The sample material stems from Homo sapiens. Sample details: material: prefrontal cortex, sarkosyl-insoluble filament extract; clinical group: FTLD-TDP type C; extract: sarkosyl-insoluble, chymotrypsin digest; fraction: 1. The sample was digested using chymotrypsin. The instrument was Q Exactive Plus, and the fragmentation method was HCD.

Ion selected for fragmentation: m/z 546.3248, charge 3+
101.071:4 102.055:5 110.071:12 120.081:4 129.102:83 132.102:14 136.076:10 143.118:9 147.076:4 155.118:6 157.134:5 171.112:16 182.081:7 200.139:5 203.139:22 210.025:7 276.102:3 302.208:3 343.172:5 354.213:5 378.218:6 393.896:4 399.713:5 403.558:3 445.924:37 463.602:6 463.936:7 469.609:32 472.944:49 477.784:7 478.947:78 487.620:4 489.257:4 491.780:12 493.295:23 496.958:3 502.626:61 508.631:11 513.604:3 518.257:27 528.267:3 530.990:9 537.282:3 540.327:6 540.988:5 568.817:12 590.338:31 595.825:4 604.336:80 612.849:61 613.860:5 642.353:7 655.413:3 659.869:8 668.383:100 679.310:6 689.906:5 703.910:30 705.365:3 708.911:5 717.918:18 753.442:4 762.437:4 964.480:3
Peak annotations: 132.102 y1 +L; 203.139 y2 +A; 302.208 y3 +V; 655.413 y7; 343.172 b3 +RGE; 378.218 b7^2; 491.780 b9^2 +QV; 568.817 b11^2 +PG; 604.336 b12^2 +A; 668.383 b13^2 +K; 717.918 b14^2 +V; 753.442 b15^2 +A; 703.910 y14-17^2; 595.825 b12-17^2; 659.869 b13-17^2; 708.911 b14-18^2; 354.213 int. PGAK; 101.071 immonium Q; 102.055 immonium E
Best hit: RGEAGKRQVPGAKVAL
ID confidence: 99%
Could also be: none in contention
Monoisotopic mass: 1635.9533 Da | Mass error: -0.4 ppm | Bond coverage: 8 of 15 | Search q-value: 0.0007 | Observed mass: 1635.953 Da | Stretches of unproven order: R1-E3, A4-R7, Q8-V9, P10-G11